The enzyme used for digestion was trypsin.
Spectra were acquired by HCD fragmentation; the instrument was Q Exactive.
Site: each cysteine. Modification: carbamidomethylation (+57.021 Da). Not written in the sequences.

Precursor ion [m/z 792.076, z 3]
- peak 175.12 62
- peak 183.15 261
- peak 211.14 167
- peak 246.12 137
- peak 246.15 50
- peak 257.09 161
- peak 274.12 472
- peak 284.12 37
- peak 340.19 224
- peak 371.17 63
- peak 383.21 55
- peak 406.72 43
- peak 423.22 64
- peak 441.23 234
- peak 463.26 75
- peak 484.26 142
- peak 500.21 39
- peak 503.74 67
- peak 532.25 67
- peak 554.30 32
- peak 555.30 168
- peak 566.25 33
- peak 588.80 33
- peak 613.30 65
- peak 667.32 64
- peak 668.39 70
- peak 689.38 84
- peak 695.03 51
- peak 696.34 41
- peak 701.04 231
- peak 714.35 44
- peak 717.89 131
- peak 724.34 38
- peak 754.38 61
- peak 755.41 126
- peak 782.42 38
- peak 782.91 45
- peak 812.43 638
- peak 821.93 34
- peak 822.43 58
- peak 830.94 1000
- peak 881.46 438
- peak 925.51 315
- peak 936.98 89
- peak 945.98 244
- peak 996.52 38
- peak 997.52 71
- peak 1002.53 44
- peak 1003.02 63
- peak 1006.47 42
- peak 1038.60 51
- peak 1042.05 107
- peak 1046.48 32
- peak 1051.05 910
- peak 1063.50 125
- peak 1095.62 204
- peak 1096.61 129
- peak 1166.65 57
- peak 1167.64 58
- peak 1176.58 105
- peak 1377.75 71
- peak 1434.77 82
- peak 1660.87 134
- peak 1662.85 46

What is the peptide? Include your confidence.
ICPIETPEGPNAGLIGSLATHAR
How sure: almost certain

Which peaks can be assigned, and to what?
y1 175.12
PI-28 internal 183.15
PI internal 211.14
a2 246.12
y2 246.15
b2 274.12
PEG internal 284.12
PIE internal 340.19
b3 371.17
y3 383.21
y8^2 406.72
PIET internal 441.23
y9^2 463.26
b4 484.26
CPIE internal 500.21
y5 555.30
PEGPNA internal 566.25
b5 613.30
PIETPE internal 667.32
y6 668.39
y14^2 689.38
b6-18 696.34
y21^3 701.04
b6 714.35
y15^2 717.89
y22^3 754.38
y7 755.41
y16^2 782.42
y16^2 isotope 782.91
y8 812.43
y17-18^2 821.93
y17-17^2 822.43
y17^2 830.94
y18^2 881.46
y9 925.51
y19-18^2 936.98
y19^2 945.98
y20^2 1002.53
y20^2 isotope 1003.02
y10 1038.60
y21-18^2 1042.05
y21^2 1051.05
y11 1095.62
y12 1166.65
y14 1377.75
y15 1434.77
y17 1660.87